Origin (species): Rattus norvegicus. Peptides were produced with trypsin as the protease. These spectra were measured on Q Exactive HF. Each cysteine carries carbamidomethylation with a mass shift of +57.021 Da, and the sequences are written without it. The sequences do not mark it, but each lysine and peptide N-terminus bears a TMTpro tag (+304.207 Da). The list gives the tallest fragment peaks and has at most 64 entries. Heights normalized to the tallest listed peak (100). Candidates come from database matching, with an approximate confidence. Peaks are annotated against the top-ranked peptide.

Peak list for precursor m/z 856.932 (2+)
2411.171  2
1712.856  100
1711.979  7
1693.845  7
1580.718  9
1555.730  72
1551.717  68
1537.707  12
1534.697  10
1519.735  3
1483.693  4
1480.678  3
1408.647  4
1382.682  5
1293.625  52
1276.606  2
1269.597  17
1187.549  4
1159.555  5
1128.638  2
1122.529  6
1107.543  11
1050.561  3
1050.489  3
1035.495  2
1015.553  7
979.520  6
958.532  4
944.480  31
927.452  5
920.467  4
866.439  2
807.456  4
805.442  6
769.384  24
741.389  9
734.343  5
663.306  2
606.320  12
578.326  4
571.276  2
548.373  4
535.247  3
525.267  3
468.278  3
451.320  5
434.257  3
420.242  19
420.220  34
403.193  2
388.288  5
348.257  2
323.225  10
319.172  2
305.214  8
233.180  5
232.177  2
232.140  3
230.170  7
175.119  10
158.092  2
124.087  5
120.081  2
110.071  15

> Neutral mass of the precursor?
Taking the proton mass 1.00728 off the m/z and then multiplying by 2 gives 1711.849 Da.

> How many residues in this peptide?
12 residues.

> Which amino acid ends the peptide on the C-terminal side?
Arginine, written R.

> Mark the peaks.
175.119 -> y1, 319.172 -> y3, 420.220 -> y4, 535.247 -> y5, 663.306 -> y6, 734.343 -> y7, 944.480 -> y9, 1107.543 -> y10, 420.242 -> b1, 606.320 -> b2, 769.384 -> b3, 866.439 -> b4, 979.520 -> b5, 1050.561 -> b6, 158.092 -> y1-NH3, 403.193 -> y4-NH3, 927.452 -> y9-NH3, 1276.606 -> b8-NH3, 578.326 -> a2, 741.389 -> a3, 1712.856 -> precursor, 525.267 -> PLAQD internal, 305.214 -> cleaved tag

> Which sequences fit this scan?
DWYPLAQDTGSR
Confidence: confident